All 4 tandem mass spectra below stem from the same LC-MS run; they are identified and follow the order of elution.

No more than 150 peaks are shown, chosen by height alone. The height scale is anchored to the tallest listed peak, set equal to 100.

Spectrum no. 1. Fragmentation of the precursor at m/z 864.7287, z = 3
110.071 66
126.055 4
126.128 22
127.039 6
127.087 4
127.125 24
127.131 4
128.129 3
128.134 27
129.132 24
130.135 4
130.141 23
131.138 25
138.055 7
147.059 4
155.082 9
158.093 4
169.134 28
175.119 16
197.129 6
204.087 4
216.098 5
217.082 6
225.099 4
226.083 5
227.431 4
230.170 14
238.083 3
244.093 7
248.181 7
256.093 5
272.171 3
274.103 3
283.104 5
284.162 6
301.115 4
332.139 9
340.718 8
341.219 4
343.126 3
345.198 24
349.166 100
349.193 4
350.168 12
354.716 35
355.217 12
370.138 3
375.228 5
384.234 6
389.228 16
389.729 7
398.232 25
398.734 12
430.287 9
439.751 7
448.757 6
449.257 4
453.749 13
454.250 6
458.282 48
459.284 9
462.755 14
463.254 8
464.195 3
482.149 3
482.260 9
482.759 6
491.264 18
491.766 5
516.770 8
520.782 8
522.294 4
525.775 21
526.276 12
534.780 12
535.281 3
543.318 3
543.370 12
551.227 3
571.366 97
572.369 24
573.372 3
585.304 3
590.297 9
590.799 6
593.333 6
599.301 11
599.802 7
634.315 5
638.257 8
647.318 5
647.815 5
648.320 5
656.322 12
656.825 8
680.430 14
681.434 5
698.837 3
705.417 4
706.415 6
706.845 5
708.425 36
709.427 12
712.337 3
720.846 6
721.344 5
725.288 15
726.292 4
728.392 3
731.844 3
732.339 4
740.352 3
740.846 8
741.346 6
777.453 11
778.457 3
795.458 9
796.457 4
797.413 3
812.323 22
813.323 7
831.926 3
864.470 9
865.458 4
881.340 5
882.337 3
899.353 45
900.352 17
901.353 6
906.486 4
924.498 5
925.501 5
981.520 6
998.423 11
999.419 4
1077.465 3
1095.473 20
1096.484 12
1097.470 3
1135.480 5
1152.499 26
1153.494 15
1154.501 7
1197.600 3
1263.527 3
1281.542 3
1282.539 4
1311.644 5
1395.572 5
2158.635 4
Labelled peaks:
| m/z | ion |
|---|---|
| 349.166 | y2 |
| 571.366 | b3 |
| 110.071 | immonium H |
| 458.282 | b2 |
| 899.353 | y8 |
| 708.425 | b4 |
| 354.716 | b4 2+ |
| 169.134 | internal PV-CO |
| 128.134 | reporter ion |
| 1152.499 | y11 |
| 131.138 | reporter ion |
| 398.232 | b5 2+ |
| 572.369 | b3 isotope |
| 127.125 | reporter ion |
| 129.132 | reporter ion |
| 345.198 | b1 |
| 130.141 | reporter ion |
| 126.128 | reporter ion |
| 812.323 | y7 |
| 525.775 | b8-H2O 2+ |
| 1095.473 | y10 |
| 491.264 | b7 2+ |
| 900.352 | y8 isotope |
| 389.228 | b5-H2O 2+ |
| 175.119 | y1 |
| 1153.494 | y11 isotope |
| 725.288 | y6 |
| 462.755 | b6 2+ |
| 680.430 | a4 |
| 230.170 | tag ion |
| 453.749 | b6-H2O 2+ |
| 350.168 | y2 isotope |
| 709.427 | b4 isotope |
| 656.322 | b10 2+ |
| 1096.484 | y10 isotope |
| 398.734 | b5 2+ isotope |
| 526.276 | b8-H2O 2+ isotope |
| 534.780 | b8 2+ |
| 543.370 | a3 |
| 355.217 | b4 2+ isotope |
| 599.301 | b9 2+ |
| 777.453 | b5-H2O |
| 998.423 | y9 |
| 155.082 | internal GP |
| 795.458 | b5 |
| 482.260 | b7-H2O 2+ |
| 590.297 | b9-H2O 2+ |
| 430.287 | a2 |
| 332.139 | y2-NH3 |
| 459.284 | b2 isotope |
| 740.846 | b12-NH3 2+ |
| 463.254 | b6 2+ isotope |
| 656.825 | b10 2+ isotope |
| 638.257 | y5 |
| 1154.501 | y11 2nd isotope |
| 813.323 | y7 isotope |
| 389.729 | b5-H2O 2+ isotope |
| 599.802 | b9 2+ isotope |
| 244.093 | internal EN |
| 197.129 | internal PV |
| 590.799 | b9-H2O 2+ isotope |
| 981.520 | b7 |
| 720.846 | b11 2+ |
| 454.250 | b6-H2O 2+ isotope |
| 284.162 | internal PVS |
| 482.759 | b7-H2O 2+ isotope |
| 741.346 | b12-NH3 2+ isotope |
| 217.082 | internal SE |
| 901.353 | y8 2nd isotope |
| 491.766 | b7 2+ isotope |
| 1311.644 | b10 |
| 721.344 | b11 2+ isotope |
| 925.501 | b6 isotope |
| 216.098 | internal EN-CO |
| 283.104 | internal NEG-H2O |
| 648.320 | b10-H2O 2+ 2nd isotope |
| 1395.572 | y13 |
| 647.318 | b10-H2O 2+ |
| 681.434 | a4 isotope |
| 1135.480 | y11-NH3 |
| 256.093 | internal SEG-H2O |
| 924.498 | b6 |
| 226.083 | internal EN-H2O |
| 881.340 | y8-H2O |
| 647.815 | b10-H2O 2+ isotope |
| 158.093 | y1-NH3 |
| 127.131 | reporter ion |
| 906.486 | b6-H2O |
| 225.099 | internal HS |
| 1282.539 | y12 isotope |
| 130.135 | reporter ion |
| 301.115 | internal NEG |
| 999.419 | y9 isotope |
| 726.292 | y6 isotope |
| 796.457 | b5 isotope |
| 127.087 | internal GP-CO |
| 128.129 | reporter ion |
| 712.337 | b11-NH3 2+ |
| 573.372 | b3 2nd isotope |
| 464.195 | y3 |
| 551.227 | y4 |
| 274.103 | internal SEG |
| 1263.527 | y12-H2O |
| 778.457 | b5-H2O isotope |
| 1077.465 | y10-H2O |
| 535.281 | b8 2+ isotope |
| 1197.600 | b9 |
| 740.352 | b12-H2O 2+ |
| 882.337 | y8-H2O isotope |
| 1281.542 | y12 |
Best hit: [+229.1629]-DLLHSEGSENEGPVSSSSSDC[+71.0371]R
Estimated confidence: strong

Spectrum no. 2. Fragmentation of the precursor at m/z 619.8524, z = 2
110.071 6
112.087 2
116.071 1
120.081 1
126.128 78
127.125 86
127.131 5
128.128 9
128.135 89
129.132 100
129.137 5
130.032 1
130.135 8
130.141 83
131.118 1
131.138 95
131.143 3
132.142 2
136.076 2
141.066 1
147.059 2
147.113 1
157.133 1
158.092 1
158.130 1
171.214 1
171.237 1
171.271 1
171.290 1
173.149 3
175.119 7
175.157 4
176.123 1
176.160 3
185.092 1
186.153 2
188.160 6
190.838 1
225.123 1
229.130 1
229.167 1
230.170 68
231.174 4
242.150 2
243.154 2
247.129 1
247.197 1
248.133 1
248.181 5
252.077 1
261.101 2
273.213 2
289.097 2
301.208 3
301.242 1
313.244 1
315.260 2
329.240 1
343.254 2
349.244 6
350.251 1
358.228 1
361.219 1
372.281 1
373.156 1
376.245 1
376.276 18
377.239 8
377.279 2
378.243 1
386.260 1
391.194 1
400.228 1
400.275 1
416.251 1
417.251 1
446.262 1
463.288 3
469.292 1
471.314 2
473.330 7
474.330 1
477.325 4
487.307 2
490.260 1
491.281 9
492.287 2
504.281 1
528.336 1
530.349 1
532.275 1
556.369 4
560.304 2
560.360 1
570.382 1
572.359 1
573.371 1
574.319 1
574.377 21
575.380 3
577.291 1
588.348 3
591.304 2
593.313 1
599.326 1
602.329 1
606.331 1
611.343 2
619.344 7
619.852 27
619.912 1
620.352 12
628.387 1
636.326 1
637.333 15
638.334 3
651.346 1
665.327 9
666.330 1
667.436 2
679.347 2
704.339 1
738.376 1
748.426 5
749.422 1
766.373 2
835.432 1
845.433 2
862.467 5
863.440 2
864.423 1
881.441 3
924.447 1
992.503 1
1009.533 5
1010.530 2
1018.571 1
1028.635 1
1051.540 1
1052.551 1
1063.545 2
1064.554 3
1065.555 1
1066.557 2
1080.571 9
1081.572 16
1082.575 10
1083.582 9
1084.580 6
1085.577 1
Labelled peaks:
| m/z | ion |
|---|---|
| 129.132 | reporter ion |
| 131.138 | reporter ion |
| 128.135 | reporter ion |
| 127.125 | reporter ion |
| 130.141 | reporter ion |
| 126.128 | reporter ion |
| 230.170 | tag ion |
| 619.852 | parent 2+ |
| 376.276 | y1 |
| 620.352 | parent 2+ isotope |
| 128.128 | reporter ion |
| 130.135 | reporter ion |
| 473.330 | y2 |
| 127.131 | reporter ion |
| 129.137 | reporter ion |
| 231.174 | tag ion isotope |
| 301.208 | b1 |
| 131.143 | reporter ion |
| 273.213 | a1 |
| 132.142 | reporter ion isotope |
| 863.440 | b6 |
| 679.347 | b4 |
| 611.343 | parent-NH3 2+ |
| 766.373 | b5 |
| 377.279 | y1 isotope |
| 358.228 | b2 |
| 120.081 | immonium F |
| 651.346 | a4 |
| 560.360 | y3 |
| 532.275 | b3 |
| 504.281 | a3 |
| 738.376 | a5 |
| 474.330 | y2 isotope |
| 835.432 | a6 |
Best hit: [+229.1629]-AGC[+71.0371]FSPK[+229.1629]
Estimated confidence: strong

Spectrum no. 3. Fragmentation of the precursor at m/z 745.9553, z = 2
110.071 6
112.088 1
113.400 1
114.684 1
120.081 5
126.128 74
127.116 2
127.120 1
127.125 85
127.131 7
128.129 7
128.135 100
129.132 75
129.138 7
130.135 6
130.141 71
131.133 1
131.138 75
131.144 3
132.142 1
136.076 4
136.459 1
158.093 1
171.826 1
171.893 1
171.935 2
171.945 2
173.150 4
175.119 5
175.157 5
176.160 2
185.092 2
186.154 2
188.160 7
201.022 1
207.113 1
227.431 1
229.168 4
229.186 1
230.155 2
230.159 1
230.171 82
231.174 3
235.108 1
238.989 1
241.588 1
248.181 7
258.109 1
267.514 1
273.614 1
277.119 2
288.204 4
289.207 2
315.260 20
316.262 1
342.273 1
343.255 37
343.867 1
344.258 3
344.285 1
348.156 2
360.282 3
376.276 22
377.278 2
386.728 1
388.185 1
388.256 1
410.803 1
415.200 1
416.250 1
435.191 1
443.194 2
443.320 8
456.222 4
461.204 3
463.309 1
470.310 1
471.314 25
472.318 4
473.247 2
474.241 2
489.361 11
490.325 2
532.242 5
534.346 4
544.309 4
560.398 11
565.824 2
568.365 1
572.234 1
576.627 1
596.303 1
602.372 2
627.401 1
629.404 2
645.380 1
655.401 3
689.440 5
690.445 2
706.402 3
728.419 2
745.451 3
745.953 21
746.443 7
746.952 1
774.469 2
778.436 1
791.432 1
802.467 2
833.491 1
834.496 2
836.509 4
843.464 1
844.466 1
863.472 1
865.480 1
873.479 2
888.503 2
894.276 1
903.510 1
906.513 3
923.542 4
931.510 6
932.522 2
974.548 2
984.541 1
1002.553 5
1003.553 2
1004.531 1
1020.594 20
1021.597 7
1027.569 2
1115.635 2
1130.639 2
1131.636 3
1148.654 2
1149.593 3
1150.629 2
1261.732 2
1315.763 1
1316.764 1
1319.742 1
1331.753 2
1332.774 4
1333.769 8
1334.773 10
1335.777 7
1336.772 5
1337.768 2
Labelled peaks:
| m/z | ion |
|---|---|
| 128.135 | reporter ion |
| 127.125 | reporter ion |
| 230.171 | tag ion |
| 131.138 | reporter ion |
| 129.132 | reporter ion |
| 126.128 | reporter ion |
| 130.141 | reporter ion |
| 343.255 | b1 |
| 471.314 | b2 |
| 376.276 | y1 |
| 745.953 | parent 2+ |
| 1020.594 | y7 |
| 315.260 | a1 |
| 560.398 | y3 |
| 489.361 | y2 |
| 443.320 | a2 |
| 128.129 | reporter ion |
| 129.138 | reporter ion |
| 1021.597 | y7 isotope |
| 127.131 | reporter ion |
| 130.135 | reporter ion |
| 931.510 | b6 |
| 1002.553 | b7 |
| 120.081 | immonium F |
| 689.440 | y4 |
| 532.242 | internal PSFEA |
| 923.542 | y6 |
| 472.318 | b2 isotope |
| 836.509 | y5 |
| 344.258 | b1 isotope |
| 1131.636 | y8-NH3 |
| 231.174 | tag ion isotope |
| 461.204 | internal PSFE |
| 906.513 | y6-NH3 |
| 655.401 | b4 |
| 131.144 | reporter ion |
| 774.469 | a5 |
| 1148.654 | y8 |
| 802.467 | b5 |
| 1003.553 | b7 isotope |
| 277.119 | internal FE |
| 185.092 | internal PS |
| 1115.635 | b8 |
| 690.445 | y4 isotope |
| 565.824 | y8-H2O 2+ |
| 974.548 | a7 |
| 1130.639 | y8-H2O |
| 932.522 | b6 isotope |
| 348.156 | internal FEA |
| 377.278 | y1 isotope |
| 316.262 | a1 isotope |
| 131.133 | reporter ion |
| 984.541 | b7-H2O |
| 435.191 | internal SFEA |
| 207.113 | internal SF-CO |
| 627.401 | a4 |
| 568.365 | b3 |
| 903.510 | a6 |
| 132.142 | reporter ion isotope |
| 235.108 | internal SF |
| 127.120 | reporter ion |
Best hit: [TMT6plex]-LQPSFEALK[TMT6plex]
Estimated confidence: very strong
Formula: C64[13C]8H117N13[15N]2O18 | Calculated mass: 1489.8910 Da | Precursor mass error: +3.4 ppm | Intensity explained: 81%

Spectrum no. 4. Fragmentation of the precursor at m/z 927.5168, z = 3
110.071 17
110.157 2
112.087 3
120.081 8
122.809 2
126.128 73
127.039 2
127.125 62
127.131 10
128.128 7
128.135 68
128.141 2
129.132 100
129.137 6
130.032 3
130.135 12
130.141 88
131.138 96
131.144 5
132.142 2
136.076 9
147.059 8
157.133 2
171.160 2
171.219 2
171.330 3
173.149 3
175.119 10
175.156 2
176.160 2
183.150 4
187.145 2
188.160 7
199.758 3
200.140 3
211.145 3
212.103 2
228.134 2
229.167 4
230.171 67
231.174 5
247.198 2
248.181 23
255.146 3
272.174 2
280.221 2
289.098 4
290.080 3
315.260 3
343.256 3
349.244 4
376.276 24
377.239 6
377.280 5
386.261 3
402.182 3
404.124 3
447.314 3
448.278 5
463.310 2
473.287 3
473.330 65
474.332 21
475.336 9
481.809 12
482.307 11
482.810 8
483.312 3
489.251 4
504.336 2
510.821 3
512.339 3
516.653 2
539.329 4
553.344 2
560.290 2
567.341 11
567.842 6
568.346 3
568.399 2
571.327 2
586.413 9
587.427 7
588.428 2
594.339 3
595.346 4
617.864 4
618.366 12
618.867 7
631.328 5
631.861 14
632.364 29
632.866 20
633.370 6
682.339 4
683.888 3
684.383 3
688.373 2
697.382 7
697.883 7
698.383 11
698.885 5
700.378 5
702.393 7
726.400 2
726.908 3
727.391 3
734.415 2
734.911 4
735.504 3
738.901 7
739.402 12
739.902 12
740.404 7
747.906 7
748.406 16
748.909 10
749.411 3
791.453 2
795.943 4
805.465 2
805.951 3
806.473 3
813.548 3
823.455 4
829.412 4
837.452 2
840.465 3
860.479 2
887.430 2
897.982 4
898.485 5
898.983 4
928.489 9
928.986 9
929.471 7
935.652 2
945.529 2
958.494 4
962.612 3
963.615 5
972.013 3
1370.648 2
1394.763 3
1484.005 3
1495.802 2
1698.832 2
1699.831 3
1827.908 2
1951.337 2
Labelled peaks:
| m/z | ion |
|---|---|
| 129.132 | reporter ion |
| 131.138 | reporter ion |
| 130.141 | reporter ion |
| 126.128 | reporter ion |
| 128.135 | reporter ion |
| 230.171 | tag ion |
| 473.330 | y2 |
| 127.125 | reporter ion |
| 376.276 | y1 |
| 474.332 | y2 isotope |
| 631.861 | b7 2+ |
| 481.809 | b4 2+ |
| 130.135 | reporter ion |
| 482.307 | b4 2+ isotope |
| 698.383 | b8 2+ 2nd isotope |
| 567.341 | b6 2+ |
| 127.131 | reporter ion |
| 475.336 | y2 2nd isotope |
| 586.413 | y3 |
| 482.810 | b4 2+ 2nd isotope |
| 120.081 | immonium F |
| 697.382 | b8 2+ |
| 697.883 | b8 2+ isotope |
| 747.906 | b9 2+ |
| 738.901 | b9-H2O 2+ |
| 587.427 | b1 |
| 128.128 | reporter ion |
| 567.842 | b6 2+ isotope |
| 129.137 | reporter ion |
| 698.885 | b8 2+ 3rd isotope |
| 231.174 | tag ion isotope |
| 377.280 | y1 isotope |
| 131.144 | reporter ion |
| 795.943 | b10-NH3 2+ |
| 568.346 | b6 2+ 2nd isotope |
| 813.548 | y5 |
| 402.182 | internal C[+71.0371]NL |
| 404.124 | internal DC[+71.0371]N |
| 962.612 | b4 |
| 483.312 | b4 2+ 3rd isotope |
| 128.141 | reporter ion |
| 132.142 | reporter ion isotope |
| 688.373 | b8-H2O 2+ |
| 588.428 | b1 isotope |
Best hit: [+229.1629]-K[+229.1629]FLDGNEMTLADC[+71.0371]NLLPK[+229.1629]
Estimated confidence: strong

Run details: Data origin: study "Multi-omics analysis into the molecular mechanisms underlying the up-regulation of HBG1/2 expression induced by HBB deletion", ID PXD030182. Sample from Homo sapiens. Experimental condition: strain: HUDEP2; material: cells; mixed conditions: wild type and HBB knockout. The proteins were cleaved with trypsin. Mass spectrometer: LTQ Orbitrap. Fragmentation method: HCD.